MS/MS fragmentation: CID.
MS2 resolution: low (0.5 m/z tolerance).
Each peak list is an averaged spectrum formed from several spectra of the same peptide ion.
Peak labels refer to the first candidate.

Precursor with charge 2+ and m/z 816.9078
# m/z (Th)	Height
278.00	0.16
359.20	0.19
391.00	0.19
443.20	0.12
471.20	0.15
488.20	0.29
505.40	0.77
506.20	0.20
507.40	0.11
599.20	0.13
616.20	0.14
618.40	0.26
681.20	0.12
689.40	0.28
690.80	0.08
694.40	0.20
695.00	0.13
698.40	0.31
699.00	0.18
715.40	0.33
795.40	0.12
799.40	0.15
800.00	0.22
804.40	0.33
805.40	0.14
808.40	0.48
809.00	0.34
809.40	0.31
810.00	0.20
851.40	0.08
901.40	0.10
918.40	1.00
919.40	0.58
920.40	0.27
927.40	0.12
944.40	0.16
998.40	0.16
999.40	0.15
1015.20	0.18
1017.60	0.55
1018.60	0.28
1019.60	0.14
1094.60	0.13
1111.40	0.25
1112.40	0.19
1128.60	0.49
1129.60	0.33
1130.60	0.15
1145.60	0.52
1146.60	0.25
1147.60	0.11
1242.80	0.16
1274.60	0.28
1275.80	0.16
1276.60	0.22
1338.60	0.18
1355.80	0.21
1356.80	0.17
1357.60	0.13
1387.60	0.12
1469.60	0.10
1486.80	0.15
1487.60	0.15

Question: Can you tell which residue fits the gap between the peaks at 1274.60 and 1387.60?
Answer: The two peaks differ by 113.00; this matches leucine or isoleucine (L/I), residue mass 113.08.

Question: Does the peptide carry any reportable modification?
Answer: None.

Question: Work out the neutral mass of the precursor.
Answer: The value is 1631.801 Da, the product of (m/z − 1.00728) and 2.

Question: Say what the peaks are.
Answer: y4 (505.40); y5 (618.40); y6 (689.40); y7 (804.40); y8 (918.40); y9 (1017.60); y10 (1145.60); y11 (1274.60); y12 (1387.60); y12 2+ (694.40); b3 (359.20); b4 (488.20); b5 (616.20); b6 (715.40); b8 (944.40); b10 (1128.60); b12 (1355.80); b13 (1486.80); b4-NH3 (471.20); b5-NH3 (599.20); b6-NH3 (698.40); b8-NH3 (927.40); b9-NH3 (998.40); b12-NH3 (1338.60); b13-NH3 (1469.60); parent-H2O 2+ (808.40); y4 isotope (506.20); y7 isotope (805.40); y8 isotope (919.40); y9 isotope (1018.60); b10 isotope (1129.60); y10 isotope (1146.60); b12 isotope (1356.80)

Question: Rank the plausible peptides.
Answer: MNLEQVNDAINLMK - 99%

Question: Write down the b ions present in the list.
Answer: b3, b4, b5, b6, b8, b10, b12 and b13.

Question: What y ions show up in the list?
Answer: y4, y5, y6, y7, y8, y9, y10, y11 and y12.

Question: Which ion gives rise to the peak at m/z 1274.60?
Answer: m/z 1274.60 corresponds to y11, i.e. the last 11 residues (EQVNDAINLMK), charge 1+.